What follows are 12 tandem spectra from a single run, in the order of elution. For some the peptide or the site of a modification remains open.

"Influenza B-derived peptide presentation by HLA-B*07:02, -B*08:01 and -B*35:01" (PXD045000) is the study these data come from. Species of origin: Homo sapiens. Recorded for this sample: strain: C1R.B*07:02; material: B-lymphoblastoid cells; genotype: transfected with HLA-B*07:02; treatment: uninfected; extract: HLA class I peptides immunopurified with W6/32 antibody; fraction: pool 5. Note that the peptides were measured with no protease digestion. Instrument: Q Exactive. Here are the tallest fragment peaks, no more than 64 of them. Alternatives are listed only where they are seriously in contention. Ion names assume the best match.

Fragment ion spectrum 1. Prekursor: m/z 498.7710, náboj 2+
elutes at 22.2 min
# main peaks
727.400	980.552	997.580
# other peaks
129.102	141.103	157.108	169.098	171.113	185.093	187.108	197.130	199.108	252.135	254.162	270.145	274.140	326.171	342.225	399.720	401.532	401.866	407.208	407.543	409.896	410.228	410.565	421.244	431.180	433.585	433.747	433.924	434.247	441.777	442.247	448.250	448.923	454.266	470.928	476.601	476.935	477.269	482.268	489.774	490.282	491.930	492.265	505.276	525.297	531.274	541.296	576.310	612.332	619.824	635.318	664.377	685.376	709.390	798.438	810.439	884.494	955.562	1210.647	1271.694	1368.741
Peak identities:
m/z 187.108: y2 +PA
m/z 274.140: y3 +S
m/z 531.274: y5 +EK
m/z 727.400: y7 +PV
m/z 798.438: y8 +A
m/z 399.720: y8^2
m/z 448.250: y9^2 +P
m/z 199.108: b2 +TP
m/z 270.145: b3 +A
m/z 810.439: b8
m/z 169.098: y2-H2O
m/z 612.332: y6-H2O
m/z 709.390: y7-H2O
m/z 252.135: b3-H2O
m/z 171.113: a2
Matches:
1. TPAPVEKSPA - 95%
Share of listed intensity explained: 20% | Bonds covered: 6 of 9 | Measured neutral mass: 995.527 Da

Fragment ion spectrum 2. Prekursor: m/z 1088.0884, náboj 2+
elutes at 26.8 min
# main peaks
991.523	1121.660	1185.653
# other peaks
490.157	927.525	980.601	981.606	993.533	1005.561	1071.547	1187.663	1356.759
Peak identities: none made
Matches: unassigned
Measured neutral mass: 2174.162 Da

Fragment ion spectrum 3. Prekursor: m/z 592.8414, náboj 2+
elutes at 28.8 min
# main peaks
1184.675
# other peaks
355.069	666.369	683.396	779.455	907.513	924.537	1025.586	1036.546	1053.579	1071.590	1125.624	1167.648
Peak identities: none made
Matches: none found
Measured neutral mass: 1183.668 Da

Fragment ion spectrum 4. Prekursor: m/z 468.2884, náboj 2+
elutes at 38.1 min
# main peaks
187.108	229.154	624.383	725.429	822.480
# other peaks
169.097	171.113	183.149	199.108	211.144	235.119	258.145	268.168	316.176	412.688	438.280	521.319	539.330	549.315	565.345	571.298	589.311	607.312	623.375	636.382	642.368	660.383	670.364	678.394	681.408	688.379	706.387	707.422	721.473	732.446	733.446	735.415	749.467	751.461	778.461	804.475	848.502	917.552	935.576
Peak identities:
m/z 229.154: y2 +PL
m/z 624.383: y6
m/z 725.429: y7 +T
m/z 211.144: b2 +PI
m/z 565.345: b5 +TPR
m/z 636.382: b6 +A
m/z 707.422: b7 +A
m/z 804.475: b8 +P
m/z 183.149: a2
m/z 169.097: int(AP)
m/z 171.113: int(TP-CO)
m/z 199.108: int(TP)
Matches:
1. PITPRAAPL - 95%
Share of listed intensity explained: 46% | Bonds covered: 6 of 8 | Measured neutral mass: 934.562 Da

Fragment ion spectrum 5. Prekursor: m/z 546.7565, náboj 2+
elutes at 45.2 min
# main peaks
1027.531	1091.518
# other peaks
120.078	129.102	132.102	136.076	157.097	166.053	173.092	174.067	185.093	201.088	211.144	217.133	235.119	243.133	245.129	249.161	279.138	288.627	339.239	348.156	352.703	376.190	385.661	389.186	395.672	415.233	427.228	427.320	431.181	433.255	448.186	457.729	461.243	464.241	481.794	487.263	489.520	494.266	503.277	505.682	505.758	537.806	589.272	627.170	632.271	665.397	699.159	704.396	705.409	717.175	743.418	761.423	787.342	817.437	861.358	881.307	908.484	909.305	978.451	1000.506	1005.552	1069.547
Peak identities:
m/z 166.053: y1 +M[+15.9949]
m/z 448.186: y5
m/z 632.271: y7 +PS
m/z 185.093: b2 +SP
m/z 348.156: b3 +Y
m/z 461.243: b4 +I
m/z 173.092: y2-CH4SO
m/z 157.097: a2
m/z 136.076: Imm-Y
Matches:
1. SPYIPSPGGAM[+15.9949] - 65%
Measured neutral mass: 1091.498 Da

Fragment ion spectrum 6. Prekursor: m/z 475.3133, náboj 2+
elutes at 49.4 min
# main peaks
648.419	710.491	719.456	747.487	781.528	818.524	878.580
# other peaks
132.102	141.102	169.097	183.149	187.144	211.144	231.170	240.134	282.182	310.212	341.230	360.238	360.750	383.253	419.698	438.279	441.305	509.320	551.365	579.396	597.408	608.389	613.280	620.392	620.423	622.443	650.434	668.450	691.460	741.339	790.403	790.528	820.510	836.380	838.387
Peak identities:
m/z 132.102: y1 +I
m/z 231.170: y2 +V
m/z 441.305: y4 +PL
m/z 597.408: y5 +R
m/z 710.491: y6 +L
m/z 781.528: y7 +A
m/z 878.580: y8 +P
m/z 169.097: b2 +AP
m/z 240.134: b3 +A
m/z 509.320: b5 +LR
m/z 719.456: b7 +PL
m/z 818.524: b8 +V
m/z 141.102: a2
m/z 691.460: a7
m/z 790.528: a8
m/z 183.149: int(PL-CO)
m/z 211.144: int(PL)
m/z 282.182: int(PAL)
m/z 310.212: int(PLV)
m/z 341.230: int(ALR)
m/z 438.279: int(PALR)
m/z 648.419: int(PALRPL)
Matches:
1. APALRPLVI - 95%
Share of listed intensity explained: 79% | Bonds covered: 7 of 8 | Measured neutral mass: 948.612 Da

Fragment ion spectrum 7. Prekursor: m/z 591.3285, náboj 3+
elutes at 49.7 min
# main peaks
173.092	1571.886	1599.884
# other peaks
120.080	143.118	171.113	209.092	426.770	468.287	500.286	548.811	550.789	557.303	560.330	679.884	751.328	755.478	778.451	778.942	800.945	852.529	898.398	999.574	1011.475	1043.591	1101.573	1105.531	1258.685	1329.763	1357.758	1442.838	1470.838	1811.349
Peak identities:
m/z 173.092: y2 +PG
m/z 557.303: b5
m/z 1258.685: b11
m/z 1357.758: b12 +V
m/z 1470.838: b13 +L
m/z 1599.884: b14 +E
m/z 1329.763: a12
m/z 1442.838: a13
m/z 1571.886: a14
m/z 143.118: int(AV-CO)
m/z 171.113: int(AV)
m/z 120.080: Imm-F
Matches:
1. TRAVEPLRTFSVLEPG - 90%
Share of listed intensity explained: 78% | Bonds covered: 5 of 15 | Measured neutral mass: 1770.964 Da

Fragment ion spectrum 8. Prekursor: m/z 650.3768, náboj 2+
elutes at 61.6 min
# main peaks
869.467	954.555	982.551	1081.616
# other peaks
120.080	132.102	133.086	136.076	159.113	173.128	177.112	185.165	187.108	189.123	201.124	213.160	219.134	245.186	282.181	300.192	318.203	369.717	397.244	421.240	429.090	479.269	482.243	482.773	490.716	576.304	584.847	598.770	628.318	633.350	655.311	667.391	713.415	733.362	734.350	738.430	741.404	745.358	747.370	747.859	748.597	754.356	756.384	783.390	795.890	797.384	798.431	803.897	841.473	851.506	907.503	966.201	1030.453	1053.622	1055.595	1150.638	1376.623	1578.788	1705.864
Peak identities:
m/z 132.102: y1 +L
m/z 219.134: y2 +S
m/z 318.203: y3 +V
m/z 584.847: y12^2
m/z 628.318: b6
m/z 741.404: b7 +L
m/z 798.431: b8 +G
m/z 869.467: b9 +A
m/z 982.551: b10 +L
m/z 1081.616: b11 +V
m/z 201.124: y2-H2O
m/z 300.192: y3-H2O
m/z 482.773: b10-H2O^2
m/z 1150.638: b12-H2O
m/z 713.415: a7
m/z 841.473: a9
m/z 954.555: a10
m/z 1053.622: a11
m/z 159.113: int(VS-CO)
m/z 185.165: int(LV-CO)
m/z 187.108: int(VS)
m/z 213.160: int(LV)
Matches:
1. MPRATALGALVSL - 99%
Share of listed intensity explained: 75% | Bonds covered: 8 of 12 | Measured neutral mass: 1298.739 Da

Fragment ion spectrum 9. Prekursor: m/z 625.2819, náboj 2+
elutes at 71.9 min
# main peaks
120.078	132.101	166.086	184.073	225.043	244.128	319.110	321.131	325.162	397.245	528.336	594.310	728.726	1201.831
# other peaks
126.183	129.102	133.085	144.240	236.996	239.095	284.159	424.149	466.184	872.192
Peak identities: none made
Matches: no reliable match
Measured neutral mass: 1248.549 Da

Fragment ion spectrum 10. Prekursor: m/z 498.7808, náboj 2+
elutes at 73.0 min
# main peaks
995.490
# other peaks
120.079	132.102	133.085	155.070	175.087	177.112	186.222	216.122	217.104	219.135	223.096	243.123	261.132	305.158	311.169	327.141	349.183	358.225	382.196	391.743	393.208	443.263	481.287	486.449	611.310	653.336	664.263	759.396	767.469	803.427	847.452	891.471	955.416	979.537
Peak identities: none made
Matches: unidentified
Measured neutral mass: 995.547 Da

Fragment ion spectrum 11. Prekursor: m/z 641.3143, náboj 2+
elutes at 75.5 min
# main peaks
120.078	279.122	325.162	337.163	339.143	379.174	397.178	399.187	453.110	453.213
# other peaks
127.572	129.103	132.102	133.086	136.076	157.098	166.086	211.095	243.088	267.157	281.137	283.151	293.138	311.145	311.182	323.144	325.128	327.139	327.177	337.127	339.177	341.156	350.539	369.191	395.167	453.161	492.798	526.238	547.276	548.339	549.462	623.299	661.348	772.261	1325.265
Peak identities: none made
Matches: none found
Measured neutral mass: 1280.614 Da

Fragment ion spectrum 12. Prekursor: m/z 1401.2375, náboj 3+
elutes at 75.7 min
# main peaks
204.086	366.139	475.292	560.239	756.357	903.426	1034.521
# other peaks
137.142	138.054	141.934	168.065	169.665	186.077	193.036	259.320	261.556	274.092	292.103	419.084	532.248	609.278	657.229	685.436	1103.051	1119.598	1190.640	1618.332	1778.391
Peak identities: none made
Matches: unidentified
Measured neutral mass: 4200.691 Da